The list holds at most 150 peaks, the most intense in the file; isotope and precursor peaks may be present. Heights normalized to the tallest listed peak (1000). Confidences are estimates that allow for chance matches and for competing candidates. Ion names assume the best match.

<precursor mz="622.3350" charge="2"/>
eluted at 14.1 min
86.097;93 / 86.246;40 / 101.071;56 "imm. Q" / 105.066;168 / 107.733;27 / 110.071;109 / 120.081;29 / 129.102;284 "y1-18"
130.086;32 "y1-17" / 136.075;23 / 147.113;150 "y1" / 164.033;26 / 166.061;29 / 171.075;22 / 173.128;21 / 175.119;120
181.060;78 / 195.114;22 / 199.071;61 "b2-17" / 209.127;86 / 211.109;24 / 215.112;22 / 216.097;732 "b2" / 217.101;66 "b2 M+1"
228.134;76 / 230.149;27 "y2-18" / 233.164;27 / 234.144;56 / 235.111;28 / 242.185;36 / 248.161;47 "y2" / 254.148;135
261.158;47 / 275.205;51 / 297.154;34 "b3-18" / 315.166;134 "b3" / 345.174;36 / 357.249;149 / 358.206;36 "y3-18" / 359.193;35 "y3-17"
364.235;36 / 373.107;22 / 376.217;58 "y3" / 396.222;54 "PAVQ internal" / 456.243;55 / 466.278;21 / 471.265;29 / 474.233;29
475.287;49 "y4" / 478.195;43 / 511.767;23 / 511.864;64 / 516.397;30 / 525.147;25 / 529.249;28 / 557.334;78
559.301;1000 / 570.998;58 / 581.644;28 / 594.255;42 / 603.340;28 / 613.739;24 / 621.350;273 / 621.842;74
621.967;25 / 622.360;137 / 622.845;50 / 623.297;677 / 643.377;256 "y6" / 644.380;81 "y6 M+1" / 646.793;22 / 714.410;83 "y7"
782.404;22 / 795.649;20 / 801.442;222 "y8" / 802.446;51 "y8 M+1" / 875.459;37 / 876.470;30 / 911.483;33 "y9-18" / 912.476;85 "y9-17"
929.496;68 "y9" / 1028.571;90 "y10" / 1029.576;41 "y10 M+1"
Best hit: SQVQSAPAVQTK
Confidence in the match: near certain
Mods: none
Calculated mass: 1242.6568 Da
Precursor error: -1.1 ppm
Share of listed intensity explained: 38%
Bonds covered: 9 of 11
Protein match: Trifunctional enzyme subunit beta, mitochondrial (Hadhb, Q60587)
Neutral mass: 1242.655 Da
Termini: one end was not made by the enzyme
Residues the ladder does not order: S1-Q2, P7-A8

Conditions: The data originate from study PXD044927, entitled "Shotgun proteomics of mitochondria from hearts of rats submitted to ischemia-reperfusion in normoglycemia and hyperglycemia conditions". Sampled organism(s): Rattus norvegicus. Experimental condition: material: cardiac mitochondria; treatment: ex vivo ischemia-reperfusion; medium: hyperglycemic Krebs-Henseleit buffer. The peptides result from digestion with trypsin. Spectra from Q Exactive HF.